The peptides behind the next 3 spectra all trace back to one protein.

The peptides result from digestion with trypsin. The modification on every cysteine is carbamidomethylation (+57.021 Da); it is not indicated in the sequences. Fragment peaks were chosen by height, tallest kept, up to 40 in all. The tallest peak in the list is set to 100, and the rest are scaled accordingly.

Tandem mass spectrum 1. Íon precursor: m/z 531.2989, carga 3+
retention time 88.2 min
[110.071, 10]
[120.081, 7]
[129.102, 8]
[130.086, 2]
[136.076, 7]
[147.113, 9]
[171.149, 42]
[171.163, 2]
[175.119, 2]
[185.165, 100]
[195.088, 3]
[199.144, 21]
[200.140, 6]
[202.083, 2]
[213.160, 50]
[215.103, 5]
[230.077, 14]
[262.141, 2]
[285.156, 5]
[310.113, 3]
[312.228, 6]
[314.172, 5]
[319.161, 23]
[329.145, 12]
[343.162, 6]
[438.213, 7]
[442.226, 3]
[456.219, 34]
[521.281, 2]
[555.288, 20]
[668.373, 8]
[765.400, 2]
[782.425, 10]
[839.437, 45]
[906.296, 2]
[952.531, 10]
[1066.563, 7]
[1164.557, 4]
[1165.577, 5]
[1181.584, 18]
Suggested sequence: LVVVDNLGNIVHGDK, probability 99%
Labelled peaks:
* 110.071 = imm H
* 129.102 = y1-18
* 130.086 = y1-17
* 147.113 = y1
* 171.149 = internal-VV-28
* 185.165 = a2
* 195.088 = internal-HG
* 199.144 = internal-VV
* 202.083 = internal-DN-28
* 213.160 = b2
* 215.103 = internal-VD
* 230.077 = internal-DN
* 262.141 = y2
* 285.156 = internal-NLG
* 310.113 = internal-HGD
* 312.228 = b3
* 314.172 = internal-VVD
* 319.161 = y3
* 329.145 = internal-VDN
* 343.162 = internal-DNL
* 438.213 = y4-18
* 442.226 = internal-VDNL
* 456.219 = y4
* 555.288 = y5
* 668.373 = y6
* 839.437 = y8
* 1066.563 = y10
* 1164.557 = y11-17
* 1181.584 = y11

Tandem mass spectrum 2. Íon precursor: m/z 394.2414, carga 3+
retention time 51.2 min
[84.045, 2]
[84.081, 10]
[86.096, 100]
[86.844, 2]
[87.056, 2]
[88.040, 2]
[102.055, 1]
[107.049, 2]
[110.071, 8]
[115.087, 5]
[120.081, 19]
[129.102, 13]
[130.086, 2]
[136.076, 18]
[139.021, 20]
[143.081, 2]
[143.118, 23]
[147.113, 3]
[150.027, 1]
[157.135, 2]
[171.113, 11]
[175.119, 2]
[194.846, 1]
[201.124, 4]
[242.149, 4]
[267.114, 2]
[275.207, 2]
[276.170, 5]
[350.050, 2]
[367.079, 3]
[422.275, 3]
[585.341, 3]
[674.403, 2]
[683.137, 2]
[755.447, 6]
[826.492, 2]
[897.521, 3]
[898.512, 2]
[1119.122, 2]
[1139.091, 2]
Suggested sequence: LGIAAGLYFKK, probability 99%
Labelled peaks:
* 84.081 = imm K-17
* 86.096 = imm L/I
* 115.087 = internal-AA-28
* 120.081 = imm F
* 129.102 = y1-18
* 130.086 = y1-17
* 136.076 = imm Y
* 143.081 = internal-AA
* 143.118 = a2
* 147.113 = y1
* 171.113 = b2
* 242.149 = internal-GIA
* 275.207 = y2
* 276.170 = internal-FK
* 422.275 = y3
* 585.341 = y4
* 755.447 = y6
* 826.492 = y7
* 897.521 = y8

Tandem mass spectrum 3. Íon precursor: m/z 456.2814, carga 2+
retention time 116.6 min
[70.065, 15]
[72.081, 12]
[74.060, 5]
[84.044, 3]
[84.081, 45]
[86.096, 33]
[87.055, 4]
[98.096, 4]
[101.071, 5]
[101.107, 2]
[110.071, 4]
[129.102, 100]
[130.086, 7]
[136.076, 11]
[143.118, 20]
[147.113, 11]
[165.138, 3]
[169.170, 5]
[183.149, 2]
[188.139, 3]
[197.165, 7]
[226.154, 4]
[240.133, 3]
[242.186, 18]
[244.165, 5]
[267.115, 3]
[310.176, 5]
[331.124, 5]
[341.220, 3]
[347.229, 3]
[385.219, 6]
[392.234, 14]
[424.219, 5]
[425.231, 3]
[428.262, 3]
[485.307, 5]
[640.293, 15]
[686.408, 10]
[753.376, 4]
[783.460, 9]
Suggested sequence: KPPLESLK, probability 98%
Labelled peaks:
* 70.065 = imm P
* 84.044 = imm E-18
* 84.081 = imm K-17
* 86.096 = imm L/I
* 101.107 = a1
* 129.102 = y1-18
* 130.086 = y1-17
* 147.113 = y1
* 226.154 = b2
* 242.186 = y2-18
* 347.229 = y3
* 392.234 = y7^2
* 686.408 = y6
* 783.460 = y7

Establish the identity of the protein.
Phosphoglucosamine mutase (glmM, P25177, Helicobacter pylori).

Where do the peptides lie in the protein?
LGIAAGLYFKK (25-35), LVVVDNLGNIVHGDK (248-262), KPPLESLK (383-390).

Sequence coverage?
The sequence coverage is 34 of 445 residues, equal to 8%.